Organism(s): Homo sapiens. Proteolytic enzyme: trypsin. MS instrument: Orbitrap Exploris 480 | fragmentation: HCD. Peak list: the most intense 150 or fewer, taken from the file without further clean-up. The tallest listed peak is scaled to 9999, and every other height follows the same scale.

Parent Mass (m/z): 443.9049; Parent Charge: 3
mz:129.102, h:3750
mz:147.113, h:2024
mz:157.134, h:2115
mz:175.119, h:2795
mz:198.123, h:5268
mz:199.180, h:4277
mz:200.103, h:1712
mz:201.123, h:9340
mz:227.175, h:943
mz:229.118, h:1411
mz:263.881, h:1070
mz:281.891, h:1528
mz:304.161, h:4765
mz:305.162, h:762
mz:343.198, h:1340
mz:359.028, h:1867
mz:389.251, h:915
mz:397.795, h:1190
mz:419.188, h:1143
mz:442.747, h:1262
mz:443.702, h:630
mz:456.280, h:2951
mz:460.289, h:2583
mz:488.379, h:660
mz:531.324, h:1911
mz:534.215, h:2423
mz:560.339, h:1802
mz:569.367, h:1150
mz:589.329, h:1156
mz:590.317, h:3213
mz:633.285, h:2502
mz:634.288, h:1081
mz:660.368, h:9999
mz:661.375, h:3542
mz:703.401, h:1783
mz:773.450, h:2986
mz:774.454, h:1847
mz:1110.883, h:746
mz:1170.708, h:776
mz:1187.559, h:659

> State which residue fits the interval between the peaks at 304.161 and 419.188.
The separation is 115.027, consistent with aspartate (D) at residue mass 115.027.

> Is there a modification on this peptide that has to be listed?
None.

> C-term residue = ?
R = arginine.

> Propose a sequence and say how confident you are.
KDVLLQVDDER (prob. 0.99)

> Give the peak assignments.
y2 304.161
b4 456.280
y1 175.119
y5 633.285
y4 534.215
b3 343.198
b5 569.367
y3 419.188
y5 isotope 634.288
y2 isotope 305.162

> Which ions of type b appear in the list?
b3, b4 and b5.